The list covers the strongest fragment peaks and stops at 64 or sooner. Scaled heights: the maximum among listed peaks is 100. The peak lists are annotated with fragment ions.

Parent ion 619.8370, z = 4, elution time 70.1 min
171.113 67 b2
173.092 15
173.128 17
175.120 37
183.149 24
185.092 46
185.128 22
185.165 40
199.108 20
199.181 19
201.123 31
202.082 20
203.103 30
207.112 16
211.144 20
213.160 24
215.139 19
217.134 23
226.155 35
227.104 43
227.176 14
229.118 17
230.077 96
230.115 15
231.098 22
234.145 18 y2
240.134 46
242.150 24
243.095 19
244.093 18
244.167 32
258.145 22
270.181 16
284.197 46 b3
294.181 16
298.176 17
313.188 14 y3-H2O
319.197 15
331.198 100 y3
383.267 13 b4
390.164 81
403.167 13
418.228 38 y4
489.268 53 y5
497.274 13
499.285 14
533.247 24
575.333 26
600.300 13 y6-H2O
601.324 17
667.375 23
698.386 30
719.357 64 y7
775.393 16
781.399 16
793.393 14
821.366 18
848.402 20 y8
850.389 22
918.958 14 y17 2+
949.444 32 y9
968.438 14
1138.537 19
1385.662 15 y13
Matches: {"VAIVEKPEPKPEPITETEASPSK": "very high"}
Modified residues: none
Calculated mass: 2475.3108 Da
Precursor error: +3.3 ppm
Backbone bonds with an ion: 12 of 22
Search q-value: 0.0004
Protein: SAP domain-containing protein (acin-1, P91156)
Protein positions: 137-159
Measured neutral mass: 2475.319 Da

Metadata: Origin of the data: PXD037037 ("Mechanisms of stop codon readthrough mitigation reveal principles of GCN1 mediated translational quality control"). Organisms in this study: Caenorhabditis elegans and Homo sapiens. Digestion protease: trypsin. Note that the data were acquired on Q Exactive HF with HCD fragmentation.